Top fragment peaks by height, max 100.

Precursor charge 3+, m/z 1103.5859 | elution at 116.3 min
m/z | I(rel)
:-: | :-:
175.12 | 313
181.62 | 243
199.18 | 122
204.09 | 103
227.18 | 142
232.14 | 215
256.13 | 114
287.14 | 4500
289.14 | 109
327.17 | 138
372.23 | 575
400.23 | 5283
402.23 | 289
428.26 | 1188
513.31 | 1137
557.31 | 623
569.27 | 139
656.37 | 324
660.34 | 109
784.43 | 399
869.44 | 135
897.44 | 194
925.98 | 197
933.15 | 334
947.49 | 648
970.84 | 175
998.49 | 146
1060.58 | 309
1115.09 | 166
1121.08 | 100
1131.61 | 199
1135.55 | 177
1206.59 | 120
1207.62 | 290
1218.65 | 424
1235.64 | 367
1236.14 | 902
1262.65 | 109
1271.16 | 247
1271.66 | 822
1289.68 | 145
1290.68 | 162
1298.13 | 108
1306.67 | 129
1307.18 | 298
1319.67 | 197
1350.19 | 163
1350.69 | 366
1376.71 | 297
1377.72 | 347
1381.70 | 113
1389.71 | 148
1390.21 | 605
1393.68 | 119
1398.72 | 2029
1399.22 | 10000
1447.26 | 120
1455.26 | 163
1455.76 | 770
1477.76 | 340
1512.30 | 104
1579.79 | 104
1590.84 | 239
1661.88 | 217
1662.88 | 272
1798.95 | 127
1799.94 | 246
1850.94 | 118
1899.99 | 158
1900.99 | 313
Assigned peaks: y1 175.12, y2 232.14, y4 428.26, y5 557.31, y6 656.37, y7 784.43, y8 947.49, y9 1060.58, y10 1131.61, y11 1218.65, y12 1289.68, y13 1376.71, y14 1477.76, y15 1590.84, y16 1661.88, y17 1798.95, y18 1899.99, y25^2 1235.64, y26^2 1271.16, y27^2 1306.67, y28^2 1350.19, y29^2 1398.72, y30^2 1455.26, b2 287.14, b3 400.23, b4 513.31, y26-17^2 1262.65, y29-18^2 1389.71, y29-17^2 1390.21, a3 372.23, int LL-28 199.18, int LL 227.18, int PSA 256.13, int PSAA 327.17, y25^2 iso1 1236.14, y12 iso1 1290.68, y27^2 iso1 1307.18, y28^2 iso1 1350.69, y13 iso1 1377.72, y16 iso1 1662.88, y17 iso1 1799.94, y18 iso1 1900.99
Likeliest peptide: (+42.01)-MLLLPSAAGGQGTAVTHALTSASALYQVEPVGR
Probability: 0.99
PTMs: acetylation on the N-terminus
Calculated monoisotopic mass: 3307.7235 Da
Precursor mass error: +3.7 ppm
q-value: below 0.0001
Organism: Cricetulus griseus
Neutral mass: 3307.736 Da

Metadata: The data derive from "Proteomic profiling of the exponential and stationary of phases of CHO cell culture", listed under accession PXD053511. The sample is from Cricetulus griseus. Sample details: strain: CHO-K1GS (non-antibody producing); material: cell pellet; medium: CD FortiCHO with 4 mM L-glutamine; treatment: cycloheximide before harvest; dose: 100 µg/ml for 5 min; time: 96 h (exponential phase). The proteins were cleaved with trypsin. Instrument and fragmentation method: Orbitrap Eclipse, HCD.